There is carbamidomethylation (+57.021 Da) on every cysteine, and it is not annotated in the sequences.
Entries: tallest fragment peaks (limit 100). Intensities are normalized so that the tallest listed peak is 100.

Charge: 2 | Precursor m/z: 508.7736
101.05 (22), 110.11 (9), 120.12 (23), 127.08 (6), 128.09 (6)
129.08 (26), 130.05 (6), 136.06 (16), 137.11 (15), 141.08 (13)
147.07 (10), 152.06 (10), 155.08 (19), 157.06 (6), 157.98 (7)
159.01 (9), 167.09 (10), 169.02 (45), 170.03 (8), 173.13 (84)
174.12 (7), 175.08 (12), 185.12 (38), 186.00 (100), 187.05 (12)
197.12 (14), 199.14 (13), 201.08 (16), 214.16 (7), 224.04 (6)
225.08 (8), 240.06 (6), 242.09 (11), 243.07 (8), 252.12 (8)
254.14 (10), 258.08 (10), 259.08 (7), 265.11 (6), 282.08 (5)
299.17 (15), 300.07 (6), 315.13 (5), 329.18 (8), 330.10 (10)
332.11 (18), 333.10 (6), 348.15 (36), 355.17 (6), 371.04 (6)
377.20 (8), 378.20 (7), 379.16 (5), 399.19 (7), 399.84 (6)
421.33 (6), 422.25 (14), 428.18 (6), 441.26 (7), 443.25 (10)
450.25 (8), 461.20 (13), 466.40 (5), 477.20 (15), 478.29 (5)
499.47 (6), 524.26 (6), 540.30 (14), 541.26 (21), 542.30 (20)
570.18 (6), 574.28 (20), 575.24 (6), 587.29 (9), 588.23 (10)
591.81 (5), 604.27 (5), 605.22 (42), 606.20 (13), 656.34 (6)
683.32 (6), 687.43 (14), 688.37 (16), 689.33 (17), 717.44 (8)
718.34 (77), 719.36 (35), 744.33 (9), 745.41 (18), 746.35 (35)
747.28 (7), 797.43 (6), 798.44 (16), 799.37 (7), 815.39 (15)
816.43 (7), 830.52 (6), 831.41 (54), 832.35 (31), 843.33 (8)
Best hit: GQILQEYR[+10.0083] [99%]
PTMs: a heavy SILAC label on R8
Chemical formula: C38[13C]6H71N9[15N]4O14
Error: +0.0 ppm
Backbone bonds with an ion: 6 of 7
Assigned peaks:
186.00 → b(2)
718.34 → y(5)
831.41 → y(6)
169.02 → b(2)-NH3
605.22 → y(4)
185.12 → y(1)
348.15 → y(2)
719.36 → y(5) 13C
136.06 → imm(Y)
815.39 → b(7)-NH3
477.20 → y(3)
299.17 → b(3)
540.30 → b(5)
606.20 → y(4) 13C
330.10 → y(2)-H2O
588.23 → y(4)-NH3
167.09 → y(1)-H2O
157.98 → a(2)
816.43 → b(7)-NH3 13C
478.29 → y(3) 13C
282.08 → b(3)-NH3

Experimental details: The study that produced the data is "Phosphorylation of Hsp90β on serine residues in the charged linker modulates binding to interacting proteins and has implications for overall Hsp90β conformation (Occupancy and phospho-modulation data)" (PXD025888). The sample was taken from Homo sapiens. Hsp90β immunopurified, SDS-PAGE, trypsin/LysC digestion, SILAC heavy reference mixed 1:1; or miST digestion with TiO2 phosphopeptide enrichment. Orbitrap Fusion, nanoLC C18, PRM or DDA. Note that the instrument was Orbitrap Fusion. The fragment scans are low resolution (about ±0.5 m/z).